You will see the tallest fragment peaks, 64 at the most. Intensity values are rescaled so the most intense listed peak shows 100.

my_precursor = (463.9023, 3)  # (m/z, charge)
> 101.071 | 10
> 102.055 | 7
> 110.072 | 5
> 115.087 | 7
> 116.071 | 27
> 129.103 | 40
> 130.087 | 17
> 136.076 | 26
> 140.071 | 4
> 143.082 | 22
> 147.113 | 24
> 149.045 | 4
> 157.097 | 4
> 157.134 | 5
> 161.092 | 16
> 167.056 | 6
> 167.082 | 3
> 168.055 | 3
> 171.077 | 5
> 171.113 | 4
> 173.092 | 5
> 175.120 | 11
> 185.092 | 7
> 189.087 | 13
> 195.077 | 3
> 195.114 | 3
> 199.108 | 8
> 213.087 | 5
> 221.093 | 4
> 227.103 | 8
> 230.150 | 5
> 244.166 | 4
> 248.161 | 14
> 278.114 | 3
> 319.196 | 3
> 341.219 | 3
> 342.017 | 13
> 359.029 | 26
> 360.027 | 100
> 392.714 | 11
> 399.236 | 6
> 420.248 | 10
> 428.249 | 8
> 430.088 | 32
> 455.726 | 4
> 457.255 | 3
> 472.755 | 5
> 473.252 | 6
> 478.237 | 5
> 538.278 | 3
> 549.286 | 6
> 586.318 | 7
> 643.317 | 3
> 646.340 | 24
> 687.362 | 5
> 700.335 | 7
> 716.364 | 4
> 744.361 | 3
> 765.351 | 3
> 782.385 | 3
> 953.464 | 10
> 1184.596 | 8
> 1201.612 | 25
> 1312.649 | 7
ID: STQRPSSPETATK
Probability: 99%
Modified residues: none
Calculated mass: 1388.6896 Da
Explained intensity: 39%
Backbone bonds with an ion: 8 of 12
Source protein: Serine/arginine repetitive matrix protein 2 (SRRM2, Q9UQ35)
Residues: 317-329
Measured neutral mass: 1388.685 Da
Peptide ends: one end was not made by the enzyme
Order taken from the database: S1-T2, Q3-R4, P5-S7
Peak labels: 147.113 y1 | 248.161 y2 | 319.196 y3 | 420.248 y4 | 549.286 y5 | 646.340 y6 | 1201.612 y11 | 189.087 b2 | 473.252 b4 | 744.361 b7 | 129.103 y1-H2O | 130.087 y1-NH3 | 230.150 y2-H2O | 116.071 y2-NH3^2 | 1184.596 y11-NH3 | 643.317 y12-NH3^2 | 171.077 b2-H2O | 161.092 a2 | 716.364 a7 | 101.071 Imm-Q | 102.055 Imm-E

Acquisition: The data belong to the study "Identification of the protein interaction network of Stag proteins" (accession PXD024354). Sampled organism(s): Homo sapiens. Sample conditions: strain: HCT116 RAD21-mAID-mClover OsTIR1; material: chromatin-bound protein immunoprecipitate. Proteolysis was carried out with trypsin. For these measurements the instrument was Q Exactive. Multiply charged fragments may be listed at their singly charged m/z, since the data were charge-deconvoluted.